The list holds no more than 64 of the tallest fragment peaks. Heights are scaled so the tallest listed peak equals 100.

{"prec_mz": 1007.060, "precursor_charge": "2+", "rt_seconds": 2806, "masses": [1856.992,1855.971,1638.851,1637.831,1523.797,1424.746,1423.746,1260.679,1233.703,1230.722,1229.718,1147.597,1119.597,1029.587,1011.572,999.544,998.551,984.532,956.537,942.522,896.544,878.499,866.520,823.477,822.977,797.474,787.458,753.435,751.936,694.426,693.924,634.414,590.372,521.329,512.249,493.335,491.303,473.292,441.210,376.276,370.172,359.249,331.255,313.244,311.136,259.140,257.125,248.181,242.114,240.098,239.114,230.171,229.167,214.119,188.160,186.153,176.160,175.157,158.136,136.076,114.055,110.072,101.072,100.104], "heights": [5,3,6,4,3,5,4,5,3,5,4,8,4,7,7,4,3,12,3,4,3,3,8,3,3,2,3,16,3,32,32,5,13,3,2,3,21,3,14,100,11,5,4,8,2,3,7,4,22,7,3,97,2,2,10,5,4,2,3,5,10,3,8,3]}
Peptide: (ac)-AQQAADK(tmt)YLYVDK(tmt) 99%
Mods: acetylation on the N-terminus, a TMT 6/10/11-plex tag on K7 and a TMT 6/10/11-plex tag on K13
Molecular formula: C86[13C]8H147N19[15N]2O27
Theoretical neutral mass: 2012.0984 Da
Explained intensity: 81%
Bonds covered: 12 of 12
Protein: Myosin-9 (Myh9, Q8VDD5)
Taxon: Mus musculus
Fragment assignments:
mz,ion
101.072,Q immonium
114.055,b1
136.076,Y immonium
214.119,a2
230.171,tag ion
242.114,b2
257.125,internal-QQ
359.249,y1-NH3
370.172,b3
376.276,y1
441.210,b4
473.292,y2-H2O
491.303,y2
493.335,internal-K(tmt)Y-CO
512.249,b5
521.329,internal-K(tmt)Y
590.372,y3
634.414,internal-K(tmt)YL
693.924,y7²⁺
694.426,y7²⁺ M+1
753.435,y4
797.474,internal-K(tmt)YLY
866.520,y5
956.537,a7
984.532,b7
998.551,precursor-NH3²⁺
1011.572,y6-H2O
1029.587,y6
1119.597,a8
1147.597,b8
1260.679,b9
1423.746,b10
1424.746,b10 M+1
1637.831,b12

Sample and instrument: Sampled organism(s): Mus musculus. Experimental condition: strain: C57BL/6 background; material: tibialis anterior muscle; health: mixed: healthy and Duchenne muscular dystrophy models; multiplexed genotypes: wild type, mdx, mdx52 (3 mice each); fraction: IEF fraction 29. Digestion protease: trypsin. Acquired on Q Exactive with HCD.